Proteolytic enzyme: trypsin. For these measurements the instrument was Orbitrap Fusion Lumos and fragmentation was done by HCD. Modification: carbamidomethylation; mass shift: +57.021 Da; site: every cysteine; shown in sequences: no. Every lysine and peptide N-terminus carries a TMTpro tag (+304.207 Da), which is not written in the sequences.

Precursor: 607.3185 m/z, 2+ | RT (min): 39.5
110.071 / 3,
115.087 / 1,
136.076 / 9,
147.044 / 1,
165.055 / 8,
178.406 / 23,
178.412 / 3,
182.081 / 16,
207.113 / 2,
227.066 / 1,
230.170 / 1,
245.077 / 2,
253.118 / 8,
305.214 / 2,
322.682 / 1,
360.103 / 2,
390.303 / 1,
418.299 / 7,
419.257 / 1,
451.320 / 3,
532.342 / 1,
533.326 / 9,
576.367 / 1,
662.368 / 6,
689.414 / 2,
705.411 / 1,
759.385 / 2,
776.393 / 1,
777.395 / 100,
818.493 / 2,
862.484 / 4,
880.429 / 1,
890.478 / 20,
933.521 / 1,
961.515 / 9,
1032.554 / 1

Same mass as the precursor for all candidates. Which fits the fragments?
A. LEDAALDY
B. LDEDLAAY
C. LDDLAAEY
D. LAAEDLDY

LDEDLAAY, candidate B. b and y ions with a match: 4 for A, 9 for B, 4 for C and 4 for D.

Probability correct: 99%
Matched peaks:
136.076,immonium Y
182.081,y1
227.066,int. DE-H2O
245.077,int. DE
253.118,y2
305.214,tag ion
360.103,int. DED
390.303,a1
418.299,b1
533.326,b2
662.368,b3
759.385,b4-H2O
777.395,b4
862.484,a5
890.478,b5
933.521,a6
961.515,b6
1032.554,b7